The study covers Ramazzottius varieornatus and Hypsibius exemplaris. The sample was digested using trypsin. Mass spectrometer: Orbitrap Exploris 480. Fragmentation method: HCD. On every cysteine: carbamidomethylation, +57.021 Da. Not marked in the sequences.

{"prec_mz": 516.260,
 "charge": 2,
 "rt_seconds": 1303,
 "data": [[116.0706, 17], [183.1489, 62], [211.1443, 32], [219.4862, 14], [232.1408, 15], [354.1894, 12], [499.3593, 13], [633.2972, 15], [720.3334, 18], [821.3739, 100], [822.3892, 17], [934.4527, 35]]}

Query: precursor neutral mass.
1030.505 Da, which is the difference m/z − 1.00728 multiplied by 2.

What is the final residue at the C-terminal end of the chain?
That is arginine (R).

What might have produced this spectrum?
{"PLTSSQADGR": 0.99}

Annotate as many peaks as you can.
y2 at 232.1408, y6 at 633.2972, y7 at 720.3334, y8 at 821.3739, y9 at 934.4527, b2 at 211.1443, a2 at 183.1489

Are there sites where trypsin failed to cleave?
None were missed.

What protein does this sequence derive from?
Phosphatidylethanolamine-binding protein-like protein F40A3.3 (BV898_00547, A0A1W0XE24, Hypsibius exemplaris), residues 134 to 143.

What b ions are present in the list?
b2.